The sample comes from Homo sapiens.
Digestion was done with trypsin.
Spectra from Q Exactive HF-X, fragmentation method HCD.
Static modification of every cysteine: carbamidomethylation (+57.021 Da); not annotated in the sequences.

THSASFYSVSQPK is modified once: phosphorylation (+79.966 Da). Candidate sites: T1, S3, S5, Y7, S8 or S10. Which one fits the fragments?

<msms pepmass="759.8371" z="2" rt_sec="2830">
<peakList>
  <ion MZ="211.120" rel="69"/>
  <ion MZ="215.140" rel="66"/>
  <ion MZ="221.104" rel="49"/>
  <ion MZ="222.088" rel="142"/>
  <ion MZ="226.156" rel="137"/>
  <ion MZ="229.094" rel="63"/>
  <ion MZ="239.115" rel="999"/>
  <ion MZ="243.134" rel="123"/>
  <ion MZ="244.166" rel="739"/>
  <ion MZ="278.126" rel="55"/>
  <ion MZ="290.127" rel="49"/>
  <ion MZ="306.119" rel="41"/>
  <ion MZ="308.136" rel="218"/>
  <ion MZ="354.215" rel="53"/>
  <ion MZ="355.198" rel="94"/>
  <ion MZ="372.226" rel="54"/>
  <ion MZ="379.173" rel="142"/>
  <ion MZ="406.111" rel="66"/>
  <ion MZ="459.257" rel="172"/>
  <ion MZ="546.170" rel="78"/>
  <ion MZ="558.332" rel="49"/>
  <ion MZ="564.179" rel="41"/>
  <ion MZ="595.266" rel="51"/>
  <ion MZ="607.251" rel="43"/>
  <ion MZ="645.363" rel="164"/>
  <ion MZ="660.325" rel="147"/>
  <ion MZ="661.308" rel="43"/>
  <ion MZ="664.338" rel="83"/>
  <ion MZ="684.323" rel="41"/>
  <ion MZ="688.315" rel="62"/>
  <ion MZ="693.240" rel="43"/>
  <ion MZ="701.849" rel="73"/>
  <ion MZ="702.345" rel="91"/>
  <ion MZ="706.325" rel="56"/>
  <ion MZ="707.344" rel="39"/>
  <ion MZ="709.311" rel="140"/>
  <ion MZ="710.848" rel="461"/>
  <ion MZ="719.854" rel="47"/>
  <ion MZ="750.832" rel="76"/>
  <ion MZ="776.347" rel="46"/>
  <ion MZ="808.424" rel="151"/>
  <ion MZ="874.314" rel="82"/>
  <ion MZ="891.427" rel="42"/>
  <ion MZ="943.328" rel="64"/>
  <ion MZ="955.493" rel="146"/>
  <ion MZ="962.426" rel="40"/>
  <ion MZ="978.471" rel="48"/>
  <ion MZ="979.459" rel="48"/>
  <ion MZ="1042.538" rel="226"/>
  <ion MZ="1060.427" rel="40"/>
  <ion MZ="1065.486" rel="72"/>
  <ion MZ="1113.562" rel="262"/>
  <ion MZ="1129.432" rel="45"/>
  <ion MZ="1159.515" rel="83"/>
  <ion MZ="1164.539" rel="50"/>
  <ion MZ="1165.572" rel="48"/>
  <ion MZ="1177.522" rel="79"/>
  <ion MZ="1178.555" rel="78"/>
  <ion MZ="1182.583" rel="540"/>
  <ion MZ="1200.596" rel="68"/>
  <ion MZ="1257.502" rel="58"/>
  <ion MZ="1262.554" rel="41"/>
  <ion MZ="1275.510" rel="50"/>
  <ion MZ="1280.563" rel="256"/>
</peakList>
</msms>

S3 bears the modification, and the peptide is THS[+79.9663]ASFYSVSQPK. Ion evidence (b2 at 239.115, y12^2 at 709.311 and y11 at 1280.563) fits S3, not T1. Ion(s) b3 at 406.111, y9 at 1042.538 and y10 at 1113.562: match for S3, no match for S5. S3 fits y7 at 808.424, y9 at 1042.538 and y10 at 1113.562; the alternative, Y7, fails to.

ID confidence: 0.99
Annotated peaks:
mz,ion
211.120,a2
221.104,b2-H2O
226.156,y2-H2O
239.115,b2
244.166,y2
308.136,b3-H3PO4
354.215,y3-H2O
355.198,y3-NH3
372.226,y3
379.173,b4-H3PO4
406.111,b3
459.257,y4
546.170,b5-H2O
558.332,y5
564.179,b5
645.363,y6
660.325,y12-H3PO4^2
693.240,b6-H2O
709.311,y12^2
710.848,prec-H3PO4^2
750.832,prec-H2O^2
776.347,b7-H3PO4
808.424,y7
874.314,b7
943.328,b8-H2O
955.493,y8
962.426,b9-H3PO4
1042.538,y9
1060.427,b9
1113.562,y10
1129.432,b10-H2O
1177.522,b11-H3PO4
1182.583,y11-H3PO4
1257.502,b11-H2O
1262.554,y11-H2O
1275.510,b11
1280.563,y11